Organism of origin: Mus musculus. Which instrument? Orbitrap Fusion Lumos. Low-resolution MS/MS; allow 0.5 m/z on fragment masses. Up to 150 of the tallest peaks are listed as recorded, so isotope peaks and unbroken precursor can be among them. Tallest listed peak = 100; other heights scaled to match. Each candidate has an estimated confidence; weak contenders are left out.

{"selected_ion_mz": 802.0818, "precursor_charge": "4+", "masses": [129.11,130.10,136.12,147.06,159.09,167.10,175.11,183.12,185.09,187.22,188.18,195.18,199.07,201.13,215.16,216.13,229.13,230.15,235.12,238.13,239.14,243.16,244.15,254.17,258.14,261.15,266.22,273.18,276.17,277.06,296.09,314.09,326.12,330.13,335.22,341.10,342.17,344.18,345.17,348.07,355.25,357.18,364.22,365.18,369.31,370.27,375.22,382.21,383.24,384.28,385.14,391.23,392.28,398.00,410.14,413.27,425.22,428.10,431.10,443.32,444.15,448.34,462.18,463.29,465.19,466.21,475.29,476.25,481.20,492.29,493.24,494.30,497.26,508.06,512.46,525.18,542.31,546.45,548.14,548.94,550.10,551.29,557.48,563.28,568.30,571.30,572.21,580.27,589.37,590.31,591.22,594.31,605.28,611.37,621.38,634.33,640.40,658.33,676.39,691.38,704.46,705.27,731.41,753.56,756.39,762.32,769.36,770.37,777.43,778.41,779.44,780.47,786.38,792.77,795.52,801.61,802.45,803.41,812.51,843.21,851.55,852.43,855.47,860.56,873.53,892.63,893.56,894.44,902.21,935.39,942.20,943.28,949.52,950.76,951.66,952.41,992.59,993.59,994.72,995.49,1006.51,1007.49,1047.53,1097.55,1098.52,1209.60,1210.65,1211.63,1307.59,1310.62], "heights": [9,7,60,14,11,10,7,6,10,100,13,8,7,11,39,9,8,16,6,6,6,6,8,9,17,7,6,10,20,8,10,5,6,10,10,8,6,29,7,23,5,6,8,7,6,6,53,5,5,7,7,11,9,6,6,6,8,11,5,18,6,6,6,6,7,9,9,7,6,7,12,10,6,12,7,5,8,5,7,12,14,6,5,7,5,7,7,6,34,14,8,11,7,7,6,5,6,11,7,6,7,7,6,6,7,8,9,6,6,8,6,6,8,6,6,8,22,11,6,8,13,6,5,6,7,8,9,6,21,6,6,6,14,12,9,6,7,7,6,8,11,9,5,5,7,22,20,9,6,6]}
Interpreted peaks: 147.06 y1 +K, 276.17 y2 +E, 391.23 y3 +D, 492.29 y4 +T, 589.37 y5 +P, 756.39 y6 +S[Phospho], 1307.59 y10, 215.16 b2 +TL, 344.18 b3 +E, 443.32 b4 +V, 542.31 b5 +V, 893.56 b8 +S[Phospho]PS, 129.11 y1-H2O, 258.14 y2-H2O, 571.30 y5-H2O, 658.33 y6-H3PO4, 786.38 y7-H3PO4, 1209.60 y10-H3PO4, 1310.62 y11-H3PO4, 425.22 b4-H2O, 611.37 b6-H3PO4, 795.52 b8-H3PO4, 187.22 a2, 475.29 y8-H3PO4++ or y4-NH3, 136.12 Y immonium, 444.15 b4 isotope, 590.31 y5 isotope, 894.44 b8 isotope
ID: TLEVVS[Phospho]PSQSVTGS[Phospho]AGHTPYYQS[Phospho]PTDEK (highly likely)
Monoisotopic mass: 3204.2979 Da
Protein's organism: Mus musculus
Precursor neutral mass: 3204.298 Da